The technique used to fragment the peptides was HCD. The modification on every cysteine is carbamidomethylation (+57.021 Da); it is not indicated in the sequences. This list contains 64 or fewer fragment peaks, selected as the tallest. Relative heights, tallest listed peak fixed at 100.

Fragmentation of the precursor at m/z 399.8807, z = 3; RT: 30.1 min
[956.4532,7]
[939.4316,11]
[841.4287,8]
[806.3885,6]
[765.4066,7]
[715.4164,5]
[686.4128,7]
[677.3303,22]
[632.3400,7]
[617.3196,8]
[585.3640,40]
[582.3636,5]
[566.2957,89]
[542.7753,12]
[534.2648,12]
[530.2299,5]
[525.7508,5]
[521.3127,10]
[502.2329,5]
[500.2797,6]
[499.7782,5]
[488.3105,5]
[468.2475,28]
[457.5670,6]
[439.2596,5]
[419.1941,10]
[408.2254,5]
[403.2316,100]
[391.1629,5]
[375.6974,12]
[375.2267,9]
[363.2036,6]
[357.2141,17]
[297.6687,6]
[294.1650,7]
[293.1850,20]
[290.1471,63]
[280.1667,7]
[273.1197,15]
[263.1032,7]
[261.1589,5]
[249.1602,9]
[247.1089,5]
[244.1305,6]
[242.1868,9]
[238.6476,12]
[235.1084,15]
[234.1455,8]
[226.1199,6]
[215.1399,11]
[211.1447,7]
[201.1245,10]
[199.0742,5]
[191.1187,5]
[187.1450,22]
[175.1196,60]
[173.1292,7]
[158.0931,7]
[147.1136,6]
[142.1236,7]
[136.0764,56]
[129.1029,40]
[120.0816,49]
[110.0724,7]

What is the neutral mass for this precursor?
1196.620 Da, obtained as 3 × (m/z − 1.00728).

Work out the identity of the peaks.
y1 +R (175.1196) | y2 +D (290.1471) | y3 +I (403.2316) | y4 +Y (566.2957) | y6 +FQ (841.4287) | y7 +D (956.4532) | y8²⁺ +K (542.7753) | b2 +LK (242.1868) | b3 +D (357.2141) | b5 +FQ (632.3400) | y1-NH3 (158.0931) | y2-NH3 (273.1197) | y5-NH3 (677.3303) | y7-NH3 (939.4316) | y8-NH3²⁺ (534.2648) | b4-NH3²⁺ (244.1305) | internal DF-CO (235.1084) | internal DF (263.1032) | internal DFQ (391.1629) | immonium F (120.0816) | immonium Y (136.0764)

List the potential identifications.
LKDFQYIDR - firm, 99%

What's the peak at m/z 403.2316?
m/z: 403.2316 | Ion: y3 | Description: the last 3 residues (IDR), charge 1+

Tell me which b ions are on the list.
b2, b3 and b5.

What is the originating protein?
Epsin-2 (EPN2, O95208), residues 106 to 114 (not unique: other genes encoding it, 1).